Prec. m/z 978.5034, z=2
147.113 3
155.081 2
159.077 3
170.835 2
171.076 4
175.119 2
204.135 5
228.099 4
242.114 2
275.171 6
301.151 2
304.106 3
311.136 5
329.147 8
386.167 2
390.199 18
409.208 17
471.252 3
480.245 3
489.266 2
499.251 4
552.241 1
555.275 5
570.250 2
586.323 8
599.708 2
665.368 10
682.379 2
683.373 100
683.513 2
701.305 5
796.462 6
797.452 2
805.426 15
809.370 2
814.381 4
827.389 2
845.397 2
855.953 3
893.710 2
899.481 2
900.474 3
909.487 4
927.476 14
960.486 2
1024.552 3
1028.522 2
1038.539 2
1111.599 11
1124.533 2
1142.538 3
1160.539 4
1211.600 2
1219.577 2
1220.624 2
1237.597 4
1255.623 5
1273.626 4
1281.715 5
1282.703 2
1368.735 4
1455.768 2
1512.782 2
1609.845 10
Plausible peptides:
- TGSTPGSSGISDLLPPVN[Deamidated]AGK 0.99
PTMs: deamidation on N18
Monoisotopic mass: 1954.9848 Da
Precursor error: +3.8 ppm
Intensity explained: 73%
Cleavages seen: 16 of 20
Measured neutral mass: 1954.992 Da
Matched peaks:
147.113 3 y1
155.081 2 int PG
159.077 3 b2
170.835 2 unassigned
171.076 4 unassigned
175.119 2 unassigned
204.135 5 y2
228.099 4 b3-18
242.114 2 int PGS
275.171 6 y3
301.151 2 unassigned
304.106 3 unassigned
311.136 5 unassigned
329.147 8 b4-18
386.167 2 int PGSSG
390.199 18 y4
409.208 17 int PPVN[Deamidated]
471.252 3 unassigned
480.245 3 int PPVN[Deamidated]A
489.266 2 y5
499.251 4 int PGSSGI
552.241 1 unassigned
555.275 5 unassigned
570.250 2 b7-18
586.323 8 y6
599.708 2 unassigned
665.368 10 unassigned
682.379 2 unassigned
683.373 100 y7
683.513 2 unassigned
701.305 5 unassigned
796.462 6 y8
797.452 2 unassigned
805.426 15 y17(2+)
809.370 2 unassigned
814.381 4 unassigned
827.389 2 b10-18
845.397 2 b10
855.953 3 y18(2+)
893.710 2 unassigned
899.481 2 unassigned
900.474 3 unassigned
909.487 4 unassigned
927.476 14 unassigned
960.486 2 unassigned
1024.552 3 unassigned
1028.522 2 unassigned
1038.539 2 unassigned
1111.599 11 y11
1124.533 2 unassigned
1142.538 3 b13-18
1160.539 4 b13
1211.600 2 unassigned
1219.577 2 unassigned
1220.624 2 unassigned
1237.597 4 unassigned
1255.623 5 b14-18
1273.626 4 b14
1281.715 5 y13
1282.703 2 unassigned
1368.735 4 y14
1455.768 2 y15
1512.782 2 y16
1609.845 10 y17

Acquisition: This sample is of Maribacter sp. MAR_2009_72 origin. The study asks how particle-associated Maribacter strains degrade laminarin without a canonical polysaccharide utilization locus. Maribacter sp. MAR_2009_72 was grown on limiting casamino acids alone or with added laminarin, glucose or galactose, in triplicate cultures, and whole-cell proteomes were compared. Recorded for this sample: strain: MAR_2009_72 (DSM 29384); material: cells; medium: HaHa_100V with 0.3 g/L casamino acids; treatment: galactose; dose: 2 g/L; time: harvest at OD600 0.25. Proteins were subjected to digestion with trypsin. The instrument in this experiment was Q Exactive HF; ions were fragmented by HCD.